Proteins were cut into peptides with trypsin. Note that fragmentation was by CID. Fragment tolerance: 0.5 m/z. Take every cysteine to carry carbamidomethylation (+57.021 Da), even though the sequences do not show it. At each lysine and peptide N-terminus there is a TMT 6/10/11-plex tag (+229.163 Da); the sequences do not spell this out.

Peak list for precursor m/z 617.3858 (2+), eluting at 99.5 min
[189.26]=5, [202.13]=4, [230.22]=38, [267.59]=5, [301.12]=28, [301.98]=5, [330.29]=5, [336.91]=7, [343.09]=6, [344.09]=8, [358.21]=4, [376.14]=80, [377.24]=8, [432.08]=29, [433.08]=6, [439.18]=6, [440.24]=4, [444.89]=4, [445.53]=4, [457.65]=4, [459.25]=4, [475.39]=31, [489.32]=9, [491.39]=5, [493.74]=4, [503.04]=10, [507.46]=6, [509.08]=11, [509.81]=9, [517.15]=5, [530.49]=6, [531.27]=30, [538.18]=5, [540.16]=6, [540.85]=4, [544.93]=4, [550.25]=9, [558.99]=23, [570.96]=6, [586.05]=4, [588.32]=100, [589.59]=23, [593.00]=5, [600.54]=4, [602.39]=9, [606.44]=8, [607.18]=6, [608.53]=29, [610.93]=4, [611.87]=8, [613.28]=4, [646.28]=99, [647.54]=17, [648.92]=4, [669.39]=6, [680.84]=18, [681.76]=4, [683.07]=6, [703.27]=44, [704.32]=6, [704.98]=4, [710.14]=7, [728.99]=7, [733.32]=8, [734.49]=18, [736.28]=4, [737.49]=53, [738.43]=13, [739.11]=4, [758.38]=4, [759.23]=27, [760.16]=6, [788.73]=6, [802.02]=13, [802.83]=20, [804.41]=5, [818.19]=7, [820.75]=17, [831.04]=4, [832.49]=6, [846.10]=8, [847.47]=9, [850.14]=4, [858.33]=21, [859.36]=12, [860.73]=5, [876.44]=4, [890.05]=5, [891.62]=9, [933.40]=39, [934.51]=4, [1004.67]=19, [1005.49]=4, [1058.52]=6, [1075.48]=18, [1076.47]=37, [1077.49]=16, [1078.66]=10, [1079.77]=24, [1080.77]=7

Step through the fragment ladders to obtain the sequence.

The precursor, m/z 617.3858 with charge state 2+, has neutral mass 1232.757 Da.

y series, read from the C-terminus, starting from water plus a proton (19.018):
y1 376.14: +357.12 = K(+229.16)
y2 475.39: +99.25 = V
y3 588.32: +112.93 = L/I
y4 703.27: +114.95 = D
y6 933.40: +230.13 = possibly D + D, or E + T, or M + V
Beyond the last y ion, up to the whole peptide (MH+): 300.36 = A with the terminal +229.16

Here is the b series, read from the N-terminus and starting from a proton (1.007):
b1 301.12: +300.11 = A with the terminal +229.16
b2 432.08: +130.96 = M
b3 531.27: +99.19 = V
b4 646.28: +115.01 = D
b5 759.23: +112.95 = L/I
b6 858.33: +99.10 = V
Step from the last b ion to MH+ less water: 357.42 = K(+229.16)

Matched to AMVDIVK, 1232.757 Da calc. Caveat: nothing in these steps tells L from I.

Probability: 0.98
Fragment ions: y1 = 376.14, y2 = 475.39, y3 = 588.32, y4 = 703.27, y6 = 933.40, b1 = 301.12, b2 = 432.08, b3 = 531.27, b4 = 646.28, b5 = 759.23, b6 = 858.33, y1-H2O = 358.21, a3 = 503.04, parent-H2O(2+) = 608.53, y1+i = 377.24, b2+i = 433.08, y4+i = 704.32, b5+i = 760.16, b6+i = 859.36, y6+i = 934.51